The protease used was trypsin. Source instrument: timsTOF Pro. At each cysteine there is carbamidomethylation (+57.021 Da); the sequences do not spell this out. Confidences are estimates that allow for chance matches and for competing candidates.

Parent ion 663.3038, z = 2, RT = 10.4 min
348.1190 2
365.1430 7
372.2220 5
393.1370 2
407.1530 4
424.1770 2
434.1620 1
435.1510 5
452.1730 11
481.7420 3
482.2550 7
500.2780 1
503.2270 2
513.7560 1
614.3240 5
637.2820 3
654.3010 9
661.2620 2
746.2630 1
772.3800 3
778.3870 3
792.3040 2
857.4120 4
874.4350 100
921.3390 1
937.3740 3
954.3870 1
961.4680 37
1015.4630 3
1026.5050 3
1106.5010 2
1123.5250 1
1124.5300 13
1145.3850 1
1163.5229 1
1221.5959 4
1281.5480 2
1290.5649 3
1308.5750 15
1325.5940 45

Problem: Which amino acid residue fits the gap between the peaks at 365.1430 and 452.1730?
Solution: Gap of 87.0300 observed, consistent with residue mass 87.0320 for serine (S).

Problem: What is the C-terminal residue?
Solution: Lysine, i.e. K.

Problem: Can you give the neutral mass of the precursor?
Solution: 1324.593 Da, found by subtracting 1.00728 from the m/z and multiplying the difference by 2.

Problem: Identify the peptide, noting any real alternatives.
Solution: SNYSPYNQPQK - 99%

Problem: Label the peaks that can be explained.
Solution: 348.1190 -> b3-NH3, 365.1430 -> b3, 372.2220 -> y3, 424.1770 -> a4, 434.1620 -> b4-H2O, 435.1510 -> b4-NH3, 452.1730 -> b4, 500.2780 -> y4, 614.3240 -> y5, 654.3010 -> precursor-H2O++, 857.4120 -> y7-NH3, 874.4350 -> y7, 954.3870 -> b8, 961.4680 -> y8, 1124.5300 -> y9, 1325.5940 -> precursor

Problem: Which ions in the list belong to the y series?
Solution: y3, y4, y5, y7, y8 and y9.

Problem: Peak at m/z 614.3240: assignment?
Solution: At m/z 614.3240 the ion is y5, which denotes the last 5 residues (NQPQK), charge 1+.